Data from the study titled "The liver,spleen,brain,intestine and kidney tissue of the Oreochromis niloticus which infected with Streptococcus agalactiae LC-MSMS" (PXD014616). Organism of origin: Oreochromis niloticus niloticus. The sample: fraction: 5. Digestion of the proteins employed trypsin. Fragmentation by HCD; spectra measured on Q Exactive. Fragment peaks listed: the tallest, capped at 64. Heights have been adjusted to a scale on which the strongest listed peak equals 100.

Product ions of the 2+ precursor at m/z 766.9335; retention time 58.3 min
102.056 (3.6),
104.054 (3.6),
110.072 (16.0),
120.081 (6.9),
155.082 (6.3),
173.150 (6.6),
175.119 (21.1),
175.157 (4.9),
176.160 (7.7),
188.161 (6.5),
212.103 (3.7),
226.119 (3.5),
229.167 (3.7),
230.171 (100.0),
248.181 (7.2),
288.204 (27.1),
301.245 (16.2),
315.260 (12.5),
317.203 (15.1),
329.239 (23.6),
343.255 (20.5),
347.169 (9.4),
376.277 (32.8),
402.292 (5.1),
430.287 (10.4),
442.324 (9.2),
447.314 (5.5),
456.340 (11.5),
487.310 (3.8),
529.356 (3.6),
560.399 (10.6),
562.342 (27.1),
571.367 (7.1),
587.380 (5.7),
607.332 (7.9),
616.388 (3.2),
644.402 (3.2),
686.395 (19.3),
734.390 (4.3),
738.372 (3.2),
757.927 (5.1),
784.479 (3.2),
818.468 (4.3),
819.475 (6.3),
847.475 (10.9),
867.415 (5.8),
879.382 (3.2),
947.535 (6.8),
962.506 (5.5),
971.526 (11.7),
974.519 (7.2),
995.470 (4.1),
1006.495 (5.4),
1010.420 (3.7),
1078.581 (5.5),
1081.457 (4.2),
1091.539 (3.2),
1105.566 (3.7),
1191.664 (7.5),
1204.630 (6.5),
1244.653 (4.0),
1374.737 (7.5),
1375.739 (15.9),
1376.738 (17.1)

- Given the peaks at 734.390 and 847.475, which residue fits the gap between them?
  Gap of 113.085 observed, consistent with residue mass 113.084 for leucine or isoleucine (L/I).

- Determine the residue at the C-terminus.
  Residue: lysine (K).

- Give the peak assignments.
  376.277: y1, 562.342: y3, 734.390: y5, 847.475: y6, 962.506: y7, 1091.539: y8, 1204.630: y9, 329.239: b1, 442.324: b2, 571.367: b3, 686.395: b4, 971.526: b7, 487.310: y2-H2O, 301.245: a1, 757.927: prec-H2O++, 102.056: immonium E, 230.171: intact tag

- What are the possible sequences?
  (tmt)-VLEDLGDGEK(tmt), firm, 99%